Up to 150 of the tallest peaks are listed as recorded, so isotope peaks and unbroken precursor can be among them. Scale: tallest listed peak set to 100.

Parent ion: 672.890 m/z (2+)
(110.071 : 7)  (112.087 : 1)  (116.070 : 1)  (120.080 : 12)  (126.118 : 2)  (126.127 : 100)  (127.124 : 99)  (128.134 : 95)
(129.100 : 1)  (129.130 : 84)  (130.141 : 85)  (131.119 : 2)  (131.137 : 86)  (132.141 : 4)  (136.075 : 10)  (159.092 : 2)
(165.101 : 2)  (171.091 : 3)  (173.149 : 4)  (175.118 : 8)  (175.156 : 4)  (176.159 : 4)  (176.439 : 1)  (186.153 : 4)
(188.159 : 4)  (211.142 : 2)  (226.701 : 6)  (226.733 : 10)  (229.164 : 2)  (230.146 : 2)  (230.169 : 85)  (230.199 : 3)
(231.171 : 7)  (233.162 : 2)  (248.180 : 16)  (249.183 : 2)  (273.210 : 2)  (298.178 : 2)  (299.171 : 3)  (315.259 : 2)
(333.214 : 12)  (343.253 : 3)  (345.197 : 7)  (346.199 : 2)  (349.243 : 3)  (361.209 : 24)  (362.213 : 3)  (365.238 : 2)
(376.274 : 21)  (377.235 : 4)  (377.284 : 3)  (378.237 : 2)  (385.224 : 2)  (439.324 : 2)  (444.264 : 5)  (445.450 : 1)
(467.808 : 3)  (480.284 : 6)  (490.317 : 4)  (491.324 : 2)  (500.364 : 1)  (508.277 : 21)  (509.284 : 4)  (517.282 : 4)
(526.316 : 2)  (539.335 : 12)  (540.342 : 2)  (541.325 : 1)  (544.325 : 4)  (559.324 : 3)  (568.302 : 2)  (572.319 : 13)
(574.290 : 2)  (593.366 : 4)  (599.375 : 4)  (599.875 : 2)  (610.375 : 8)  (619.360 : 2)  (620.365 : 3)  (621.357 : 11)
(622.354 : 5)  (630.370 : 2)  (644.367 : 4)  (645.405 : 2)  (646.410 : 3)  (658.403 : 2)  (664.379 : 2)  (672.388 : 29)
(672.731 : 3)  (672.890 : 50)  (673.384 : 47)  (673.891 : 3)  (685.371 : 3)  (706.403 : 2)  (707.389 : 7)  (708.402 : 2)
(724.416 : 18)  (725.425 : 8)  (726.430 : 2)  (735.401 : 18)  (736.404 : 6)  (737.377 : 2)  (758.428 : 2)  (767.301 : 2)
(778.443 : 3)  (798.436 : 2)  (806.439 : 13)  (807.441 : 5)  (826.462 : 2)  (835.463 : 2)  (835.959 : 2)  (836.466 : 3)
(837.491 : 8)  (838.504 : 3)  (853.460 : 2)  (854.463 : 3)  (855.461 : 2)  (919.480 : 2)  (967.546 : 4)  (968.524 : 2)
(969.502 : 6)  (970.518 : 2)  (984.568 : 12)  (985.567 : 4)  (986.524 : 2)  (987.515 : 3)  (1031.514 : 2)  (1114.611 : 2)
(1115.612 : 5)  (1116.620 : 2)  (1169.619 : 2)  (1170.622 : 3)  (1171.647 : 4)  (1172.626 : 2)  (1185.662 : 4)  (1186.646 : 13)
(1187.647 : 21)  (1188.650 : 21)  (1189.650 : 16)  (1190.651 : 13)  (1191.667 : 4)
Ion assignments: 376.27 y1 +K(tmt), 539.34 y2 +Y, 610.38 y3 +A, 724.42 y4 +N, 984.57 y6 +FI, 361.21 b1 +(tmt)-M, 508.28 b2 +F, 621.36 b3 +I, 735.40 b4 +N, 806.44 b5 +A, 969.50 b6 +Y, 706.40 y4-H2O, 707.39 y4-NH3, 967.55 y6-NH3, 333.21 a1, 480.28 a2, 593.37 a3, 778.44 a5, 664.38 precursor-NH3^2, 672.89 precursor^2, 299.17 INA internal, 120.08 immonium F, 136.08 immonium Y, 230.17 cleaved tag, 126.12 reporter, 126.13 reporter, 127.12 reporter, 128.13 reporter, 129.13 reporter, 130.14 reporter, 131.14 reporter, 132.14 reporter M+1, 231.17 cleaved tag M+1, 362.21 b1 M+1, 377.28 y1 M+1, 509.28 b2 M+1, 540.34 y2 M+1, 622.35 b3 M+1, 673.38 precursor^2 M+1, 673.89 precursor^2 M+2, 708.40 y4-NH3 M+1, 725.43 y4 M+1, 726.43 y4 M+2, 736.40 b4 M+1, 807.44 b5 M+1, 970.52 b6 M+1, 985.57 y6 M+1
Best hit: (tmt)-MFINAYK(tmt)
How sure: medium
Other candidates: (tmt)-MFLNAYK(tmt) - very low
These differ only by I and L, which have the same mass.
Observed mass: 1343.765 Da

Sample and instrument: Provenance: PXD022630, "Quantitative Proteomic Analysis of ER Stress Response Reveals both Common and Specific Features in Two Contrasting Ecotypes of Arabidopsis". The sample was sourced from Arabidopsis thaliana. Sample details: material: whole seedlings. Peptides were produced with trypsin as the protease. The spectra come from Q Exactive, and fragmentation was by HCD.